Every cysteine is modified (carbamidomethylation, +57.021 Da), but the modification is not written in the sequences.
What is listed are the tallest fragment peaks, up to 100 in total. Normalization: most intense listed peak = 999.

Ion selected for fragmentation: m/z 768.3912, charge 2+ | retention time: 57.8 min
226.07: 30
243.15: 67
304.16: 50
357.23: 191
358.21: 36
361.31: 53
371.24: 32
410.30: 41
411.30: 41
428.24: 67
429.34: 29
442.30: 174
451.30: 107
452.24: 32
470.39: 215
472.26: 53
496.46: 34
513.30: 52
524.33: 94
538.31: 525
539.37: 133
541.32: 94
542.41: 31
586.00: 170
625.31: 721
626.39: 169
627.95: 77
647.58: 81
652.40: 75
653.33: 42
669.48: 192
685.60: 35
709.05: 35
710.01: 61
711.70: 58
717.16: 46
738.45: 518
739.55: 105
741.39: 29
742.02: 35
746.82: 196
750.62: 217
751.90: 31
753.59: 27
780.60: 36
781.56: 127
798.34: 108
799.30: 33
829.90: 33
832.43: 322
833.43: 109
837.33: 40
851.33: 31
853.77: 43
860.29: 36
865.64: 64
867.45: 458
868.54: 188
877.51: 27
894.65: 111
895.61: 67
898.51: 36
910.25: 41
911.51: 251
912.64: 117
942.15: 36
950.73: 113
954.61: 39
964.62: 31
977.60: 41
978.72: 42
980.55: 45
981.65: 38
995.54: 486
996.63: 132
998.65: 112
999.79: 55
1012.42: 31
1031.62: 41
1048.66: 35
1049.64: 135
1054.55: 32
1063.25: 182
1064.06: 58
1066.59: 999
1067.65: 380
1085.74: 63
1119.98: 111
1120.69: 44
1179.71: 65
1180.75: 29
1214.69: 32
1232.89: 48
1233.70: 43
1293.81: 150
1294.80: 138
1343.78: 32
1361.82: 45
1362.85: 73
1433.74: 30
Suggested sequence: IENIAQELSSFER
Estimated confidence: almost certain, 99%
Elemental formula: C66H106N18O24
Intensity explained: 69%
Bond coverage: 11 of 12
Source protein: Uncharacterized protein (Tb11.47.0024, Q387C7)
Residues: 545-557
Taxon: Trypanosoma brucei
Observed mass: 1534.768 Da
Peaks accounted for:
- 243.15: b2
- 304.16: y2
- 357.23: b3
- 358.21: b3 M+1
- 442.30: a4
- 451.30: y3
- 470.39: b4
- 513.30: a5
- 524.33: b5-17
- 538.31: y4
- 539.37: y4 M+1
- 541.32: b5
- 542.41: b5 M+1
- 625.31: y5
- 626.39: y5 M+1
- 647.58: y11^2
- 652.40: b6-17
- 653.33: b6-17 M+1
- 669.48: b6
- 738.45: y6
- 739.55: y6 M+1
- 798.34: b7
- 799.30: b7 M+1
- 867.45: y7
- 868.54: y7 M+1
- 911.51: b8
- 912.64: b8 M+1
- 977.60: y8-18
- 980.55: b9-18
- 995.54: y8
- 996.63: y8 M+1
- 998.65: b9
- 999.79: b9 M+1
- 1048.66: y9-18
- 1049.64: y9-17
- 1066.59: y9
- 1067.65: y9 M+1
- 1085.74: b10
- 1179.71: y10
- 1180.75: y10 M+1
- 1214.69: b11-18
- 1293.81: y11
- 1294.80: y11 M+1
- 1343.78: b12-18
- 1361.82: b12

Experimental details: The specimen is from Trypanosoma brucei brucei TREU927. Affinity-purified small subunit assembly intermediate of the Trypanosoma brucei mitochondrial ribosome was analysed by LC-MS/MS to inventory mitoribosomal proteins and maturation factors. The inventory supported a cryo-EM structure. No comparison groups are designed. Conditions of this sample: strain: TREU927; material: affinity-purified mitoribosomal small subunit assembly intermediate. Proteins were subjected to digestion with trypsin. The mass spectrometer used for acquisition was LTQ Orbitrap Elite. MS2 resolution: low (0.5 m/z tolerance).